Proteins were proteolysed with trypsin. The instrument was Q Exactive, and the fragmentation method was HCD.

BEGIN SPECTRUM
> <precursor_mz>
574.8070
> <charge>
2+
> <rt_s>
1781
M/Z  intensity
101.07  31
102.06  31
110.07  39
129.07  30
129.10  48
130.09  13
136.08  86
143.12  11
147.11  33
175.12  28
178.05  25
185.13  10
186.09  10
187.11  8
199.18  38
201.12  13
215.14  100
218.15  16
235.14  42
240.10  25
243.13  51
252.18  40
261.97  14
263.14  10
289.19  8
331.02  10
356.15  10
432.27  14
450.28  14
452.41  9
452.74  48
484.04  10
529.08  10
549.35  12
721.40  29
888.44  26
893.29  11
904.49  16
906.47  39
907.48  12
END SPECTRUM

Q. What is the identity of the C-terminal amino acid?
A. The residue is lysine (K).

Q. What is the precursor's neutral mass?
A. Using (m/z − 1.00728) × 2, the mass is 1147.599 Da.

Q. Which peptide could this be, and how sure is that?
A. {"LEGQGDVPTPK(+8)": "99%"}

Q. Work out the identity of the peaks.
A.
101.07: imm(Q)
102.06: imm(E)
215.14: a2
243.13: b2
252.18: y2
432.27: y4-H2O
450.28: y4
549.35: y5
721.40: y7

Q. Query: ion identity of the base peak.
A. Ion: a2. m/z: 215.14. Corresponds to the first 2 residues (LE), charge 1+, minus CO.

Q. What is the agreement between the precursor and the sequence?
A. The calculated m/z equals 574.8055; accordingly, the error equals +2.6 ppm.